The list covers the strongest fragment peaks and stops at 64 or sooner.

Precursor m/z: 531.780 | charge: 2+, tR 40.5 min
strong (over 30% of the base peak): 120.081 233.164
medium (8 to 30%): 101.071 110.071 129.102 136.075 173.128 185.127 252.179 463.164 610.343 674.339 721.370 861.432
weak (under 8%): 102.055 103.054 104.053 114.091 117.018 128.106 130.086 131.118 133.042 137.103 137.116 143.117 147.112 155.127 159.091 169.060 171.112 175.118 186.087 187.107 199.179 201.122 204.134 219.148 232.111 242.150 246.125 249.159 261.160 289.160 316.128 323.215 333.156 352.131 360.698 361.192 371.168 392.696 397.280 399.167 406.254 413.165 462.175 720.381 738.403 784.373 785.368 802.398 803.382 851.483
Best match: FLQGFM[Oxidation]APK[Label:13C(6)15N(2)]
Assignment confidence: 99%
Could also be: none
Modified residues: oxidation on M6 and a heavy SILAC label on K9
Formula: C44[13C]6H75N9[15N]2O12S
Matched intensity: 56%
Bond coverage: 5 of 8
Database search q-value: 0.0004
Protein match: Tyrosine-protein kinase BAZ1B (BAZ1B, Q9UIG0)
Neutral mass: 1061.545 Da
Peaks accounted for:
ion	m/z
y1	155.127
y2	252.179
y3	323.215
y6	674.339
y7	802.398
b2	261.160
y1-18	137.116
y4-64	406.254
y6-64	610.343
y7-64	738.403
y7-17	785.368
y8-64	851.483
a2	233.164
int QG	186.087
int LQ	242.150
int QGF	333.156
int GFM[Oxidation]	352.131
Imm-Q	101.071
Imm-M	104.053
Imm-F	120.081

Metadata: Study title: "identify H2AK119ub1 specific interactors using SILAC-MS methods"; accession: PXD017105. The material is from Homo sapiens. The digest was prepared with trypsin. Acquisition: HCD on Q Exactive.